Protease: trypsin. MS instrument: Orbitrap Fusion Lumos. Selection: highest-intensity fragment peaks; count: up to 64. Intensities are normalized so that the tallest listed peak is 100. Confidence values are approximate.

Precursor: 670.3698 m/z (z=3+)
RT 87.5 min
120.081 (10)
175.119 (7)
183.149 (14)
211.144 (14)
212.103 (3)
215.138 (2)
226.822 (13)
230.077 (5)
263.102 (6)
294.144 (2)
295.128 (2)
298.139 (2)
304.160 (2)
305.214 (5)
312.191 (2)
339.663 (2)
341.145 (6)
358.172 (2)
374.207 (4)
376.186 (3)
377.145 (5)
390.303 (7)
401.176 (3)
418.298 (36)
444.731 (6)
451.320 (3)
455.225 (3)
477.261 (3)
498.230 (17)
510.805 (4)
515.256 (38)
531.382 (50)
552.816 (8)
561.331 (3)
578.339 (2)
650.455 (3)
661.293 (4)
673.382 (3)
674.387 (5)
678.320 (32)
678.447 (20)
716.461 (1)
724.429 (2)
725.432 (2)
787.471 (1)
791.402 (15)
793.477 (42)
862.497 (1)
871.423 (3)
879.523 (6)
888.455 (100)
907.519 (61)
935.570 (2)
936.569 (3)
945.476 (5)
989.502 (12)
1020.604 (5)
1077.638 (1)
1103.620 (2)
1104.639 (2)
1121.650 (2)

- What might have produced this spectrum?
  (tmtpro)-ILFDNLTPLYPNER, almost certain

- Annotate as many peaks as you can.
  immonium F at 120.081, y1 at 175.119, int(PL-CO) at 183.149, int(PL) at 211.144, int(PN) at 212.103, int(LT) at 215.138, int(DN) at 230.077, int(FD) at 263.102, y2 at 304.160, whole tag at 305.214, int(LTP) at 312.191, y5(2+) at 339.663, int(PNE) at 341.145, int(PLY) at 374.207, int(LFD) at 376.186, int(FDN) at 377.145, a1 at 390.303, y3-NH3 at 401.176, b1 at 418.298, y7(2+) at 444.731, y4-NH3 at 498.230, y4 at 515.256, b2 at 531.382, a3 at 650.455, y5-NH3 at 661.293, y5 at 678.320, b3 at 678.447, y6 at 791.402, b4 at 793.477, y7-NH3 at 871.423, a5 at 879.523, y7 at 888.455, b5 at 907.519, y8 at 989.502, b6 at 1020.604, b7 at 1121.650